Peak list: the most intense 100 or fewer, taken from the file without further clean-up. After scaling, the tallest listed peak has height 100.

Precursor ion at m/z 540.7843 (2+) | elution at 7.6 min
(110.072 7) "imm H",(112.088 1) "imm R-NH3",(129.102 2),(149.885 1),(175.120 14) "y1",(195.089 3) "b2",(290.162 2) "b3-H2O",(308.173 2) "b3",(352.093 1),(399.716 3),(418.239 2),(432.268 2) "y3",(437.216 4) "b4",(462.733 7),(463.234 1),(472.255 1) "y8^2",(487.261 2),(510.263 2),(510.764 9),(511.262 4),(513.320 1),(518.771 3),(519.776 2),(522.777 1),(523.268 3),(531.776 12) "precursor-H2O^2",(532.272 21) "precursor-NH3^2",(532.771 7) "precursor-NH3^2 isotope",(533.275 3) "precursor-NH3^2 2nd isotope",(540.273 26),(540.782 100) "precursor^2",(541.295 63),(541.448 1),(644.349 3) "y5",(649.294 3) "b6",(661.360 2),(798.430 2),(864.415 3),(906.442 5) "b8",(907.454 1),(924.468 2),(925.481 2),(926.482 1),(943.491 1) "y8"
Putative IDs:
1) HGLEPDTRR (0.99)
Molecular formula: C44H73N17O15
Calculated mass: 1079.5472 Da
Bond coverage: 6 of 8
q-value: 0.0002
Measured neutral mass: 1079.554 Da
Order not fixed by the main ion series: P5-D6, T7-R8

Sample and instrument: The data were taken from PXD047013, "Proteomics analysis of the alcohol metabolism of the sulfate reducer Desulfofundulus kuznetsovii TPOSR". The sample was prepared from Desulfofundulus sp. TPOSR. Sample details: strain: TPOSR (DSM 110707); genome: GCF_011393055.1; material: cells; treatment: lactate (20 mM) as electron donor; time: mid-exponential phase. The enzyme used for digestion was trypsin. Peptides were fragmented with HCD and the spectra were recorded on Orbitrap Exploris 480.